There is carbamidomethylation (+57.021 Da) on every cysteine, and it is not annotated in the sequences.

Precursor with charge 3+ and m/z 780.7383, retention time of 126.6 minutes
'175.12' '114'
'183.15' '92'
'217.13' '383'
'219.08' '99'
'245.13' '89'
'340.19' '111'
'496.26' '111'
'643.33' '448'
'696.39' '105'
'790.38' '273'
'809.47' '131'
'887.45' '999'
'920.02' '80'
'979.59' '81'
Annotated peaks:
y1: 175.12
internal-PLE: 340.19
y4: 496.26
y5: 643.33
internal-PLEKDL: 696.39
y6: 790.38
y7: 887.45
b9: 979.59
Best match: GLPLEKDLIVDMEPFFASYR (probable)
Modified residues: none
Calculated monoisotopic mass: 2339.1872 Da
Share of listed intensity explained: 72%
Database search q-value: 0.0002
Observed mass: 2339.193 Da

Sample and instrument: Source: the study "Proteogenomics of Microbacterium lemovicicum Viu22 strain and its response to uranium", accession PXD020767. The sample was prepared from Microbacterium sp. LEw-1055. Proteins separated by SDS-PAGE, bands sliced and digested with trypsin; peptides analysed by nanoLC-MS/MS on a Q Exactive HF with a 180-min gradient. Sample conditions: strain: Viu22. Protease for the digest: trypsin. Acquisition was done on Q Exactive HF.